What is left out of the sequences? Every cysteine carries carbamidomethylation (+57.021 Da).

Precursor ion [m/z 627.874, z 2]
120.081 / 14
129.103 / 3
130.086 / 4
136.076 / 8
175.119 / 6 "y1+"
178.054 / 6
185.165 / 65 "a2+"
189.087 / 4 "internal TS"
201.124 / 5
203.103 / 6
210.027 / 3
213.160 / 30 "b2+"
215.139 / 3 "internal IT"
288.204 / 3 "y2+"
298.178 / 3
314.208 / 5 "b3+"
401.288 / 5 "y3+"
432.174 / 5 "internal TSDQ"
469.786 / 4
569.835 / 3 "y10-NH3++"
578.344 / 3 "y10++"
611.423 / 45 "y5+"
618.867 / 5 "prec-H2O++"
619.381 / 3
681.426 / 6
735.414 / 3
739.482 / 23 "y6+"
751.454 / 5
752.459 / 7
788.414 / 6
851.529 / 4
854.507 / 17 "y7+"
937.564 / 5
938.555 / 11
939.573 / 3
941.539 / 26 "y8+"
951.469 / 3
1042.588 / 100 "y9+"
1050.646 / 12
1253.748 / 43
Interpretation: VITSDQPILLR, 0.99
Explained intensity: 67%
Protein match: Polymerase delta-interacting protein 3 (POLDIP3, Q9BY77)
Location: 354-364

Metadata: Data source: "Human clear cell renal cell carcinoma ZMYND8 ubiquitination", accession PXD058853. This sample is of Homo sapiens origin. Sample conditions: strain: HEK293T; material: cell lysate immunoprecipitate; genotype: overexpression of tagged ZMYND8, ubiquitin and SPOP. Digested with trypsin. The instrument used was LTQ Orbitrap Elite. The peak lists were processed by MaxQuant, which moves fragments of known charge to their 1+ m/z.